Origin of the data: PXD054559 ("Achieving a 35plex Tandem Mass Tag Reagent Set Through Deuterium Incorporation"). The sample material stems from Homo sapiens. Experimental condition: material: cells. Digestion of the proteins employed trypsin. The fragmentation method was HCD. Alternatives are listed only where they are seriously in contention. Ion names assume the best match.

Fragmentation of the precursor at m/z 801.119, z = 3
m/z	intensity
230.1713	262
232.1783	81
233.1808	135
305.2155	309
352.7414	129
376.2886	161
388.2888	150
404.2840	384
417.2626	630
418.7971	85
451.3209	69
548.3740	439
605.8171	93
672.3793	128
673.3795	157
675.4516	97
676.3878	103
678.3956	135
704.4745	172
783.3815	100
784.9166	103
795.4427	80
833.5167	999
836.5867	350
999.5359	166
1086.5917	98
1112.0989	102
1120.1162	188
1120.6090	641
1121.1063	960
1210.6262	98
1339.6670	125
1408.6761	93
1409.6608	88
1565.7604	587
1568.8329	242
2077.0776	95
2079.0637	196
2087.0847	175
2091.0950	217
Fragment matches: 451.32: y1 +K(+304.21) | 548.37: y2 +P | 704.47: y3 +R | 352.74: y3^2 | 833.52: y4 +E | 417.26: y4^2 | 1210.63: y7 +MMD | 605.82: y7^2 | 1339.67: y8 +E | 1565.76: y10 +PE | 783.38: y10^2 | 999.54: y11^2 +K(+304.21) | 404.28: b1 +(+304.21)-V | 836.59: b2 +K(+304.21) | 418.80: b2^2 | 1568.83: b8 | 784.92: b8^2 | 376.29: a1 | 795.44: precursor-NH3^3 | 305.22: whole tag
Match: (+304.21)-VK(+304.21)PEEMMDERPK(+304.21)
Match probability: 99%
Also possible: n/a
Modified residues: a TMTpro tag on the N-terminus, a TMTpro tag on K2 and a TMTpro tag on K12
Share of listed intensity explained: 56%
Cleavages seen: 8 of 11
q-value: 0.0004
Protein: Apoptotic chromatin condensation inducer in the nucleus (ACIN1, Q9UKV3)
Protein positions: 314-325
Taxon: Homo sapiens
Order not fixed by the main ion series: P3-E4, M6-D8